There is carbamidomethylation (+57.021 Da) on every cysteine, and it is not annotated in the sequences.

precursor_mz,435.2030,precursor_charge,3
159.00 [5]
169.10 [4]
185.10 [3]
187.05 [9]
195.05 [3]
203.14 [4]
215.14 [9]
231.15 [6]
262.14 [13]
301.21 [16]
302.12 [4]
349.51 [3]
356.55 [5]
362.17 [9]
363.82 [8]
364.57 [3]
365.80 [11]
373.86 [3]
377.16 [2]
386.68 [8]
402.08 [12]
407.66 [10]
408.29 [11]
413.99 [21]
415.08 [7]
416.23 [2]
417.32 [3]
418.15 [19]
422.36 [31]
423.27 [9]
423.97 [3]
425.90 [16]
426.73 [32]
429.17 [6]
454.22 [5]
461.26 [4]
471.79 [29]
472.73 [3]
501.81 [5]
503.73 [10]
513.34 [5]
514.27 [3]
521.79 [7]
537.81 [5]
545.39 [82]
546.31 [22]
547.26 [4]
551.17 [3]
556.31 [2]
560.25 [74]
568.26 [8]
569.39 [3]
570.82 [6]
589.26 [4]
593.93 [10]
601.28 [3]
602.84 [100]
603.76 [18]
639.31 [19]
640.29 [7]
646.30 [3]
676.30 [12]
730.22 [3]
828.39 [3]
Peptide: VDM(+15.99)VIESHDSR [0.99]
Chemical formula: C52H86N16O21S; Calculated mass: 1302.5874 Da; Error: -0.2 ppm; Matched intensity: 45%; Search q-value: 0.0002; Taxon: Ceratopteris richardii; Residues the ladder does not order: S7-H8, S10-R11
Annotated peaks:
| m/z | ion |
|---|---|
| 602.84 | y10++ |
| 545.39 | y9++ |
| 422.36 | y7++ |
| 471.79 | y8++ |
| 301.21 | y5++ |
| 262.14 | y2 |
| 365.80 | y6++ |
| 593.93 | y10-H2O++ |
| 215.14 | b2 |
| 362.17 | b3 |
| 187.05 | a2 |
| 386.68 | b7-H2O++ |
| 521.79 | b9++ |
| 461.26 | b4 |
| 730.22 | y6 |
| 601.28 | y5 |
| 377.16 | y3 |

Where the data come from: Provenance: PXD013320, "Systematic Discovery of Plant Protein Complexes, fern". Taxon: Ceratopteris richardii. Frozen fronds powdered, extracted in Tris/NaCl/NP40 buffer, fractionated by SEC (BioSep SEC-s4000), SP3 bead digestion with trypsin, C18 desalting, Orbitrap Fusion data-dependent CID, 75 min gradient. The sample: run type: fraction series; material: frond extract; extract: native extract, size exclusion chromatography. The digest was prepared with trypsin. For these measurements the instrument was Orbitrap Fusion. Fragment masses are of low resolution, good to about 0.5 m/z.